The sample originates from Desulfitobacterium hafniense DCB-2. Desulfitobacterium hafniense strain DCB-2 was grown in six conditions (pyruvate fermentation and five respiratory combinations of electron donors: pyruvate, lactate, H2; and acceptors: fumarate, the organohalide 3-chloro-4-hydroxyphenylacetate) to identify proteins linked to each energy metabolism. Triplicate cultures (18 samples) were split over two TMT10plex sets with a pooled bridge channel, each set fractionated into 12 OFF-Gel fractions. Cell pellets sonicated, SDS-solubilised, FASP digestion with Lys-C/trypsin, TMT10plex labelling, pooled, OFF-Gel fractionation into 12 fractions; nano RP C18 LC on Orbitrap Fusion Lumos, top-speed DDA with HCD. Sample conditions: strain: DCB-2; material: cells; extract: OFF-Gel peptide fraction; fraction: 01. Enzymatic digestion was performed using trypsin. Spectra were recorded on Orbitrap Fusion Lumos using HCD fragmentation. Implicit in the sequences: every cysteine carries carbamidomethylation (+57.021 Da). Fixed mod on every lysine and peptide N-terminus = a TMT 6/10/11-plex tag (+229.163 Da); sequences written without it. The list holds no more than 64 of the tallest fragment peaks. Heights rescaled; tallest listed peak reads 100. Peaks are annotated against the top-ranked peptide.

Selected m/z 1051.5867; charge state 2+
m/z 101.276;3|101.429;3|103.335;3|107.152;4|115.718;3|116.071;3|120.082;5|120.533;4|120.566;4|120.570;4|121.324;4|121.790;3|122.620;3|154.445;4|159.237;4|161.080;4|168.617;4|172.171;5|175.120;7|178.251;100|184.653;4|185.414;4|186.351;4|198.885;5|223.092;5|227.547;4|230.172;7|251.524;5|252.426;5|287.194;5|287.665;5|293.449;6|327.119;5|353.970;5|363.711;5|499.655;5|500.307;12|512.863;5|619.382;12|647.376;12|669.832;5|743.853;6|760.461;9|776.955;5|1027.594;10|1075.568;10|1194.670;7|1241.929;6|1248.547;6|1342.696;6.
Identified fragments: 175.12 [y1]; 1027.59 [y9]; 1342.70 [y12]; 287.19 [b1]; 500.31 [b3]; 647.38 [b4]; 760.46 [b5]; 1075.57 [b8]; 619.38 [a4]; 120.08 [imm. F]; 230.17 [tag ion]
Best match: GVNFIAEDINQLIEAAR (0.90)
Modified residues: only the fixed ones
Elemental formula: C90[13C]4H153N24[15N]O29
Mass error: +10.4 ppm
Share of listed intensity explained: 26%
Neutral mass: 2101.159 Da
Order not shown by the fragments: V2-N3, A6-D8, I9-A16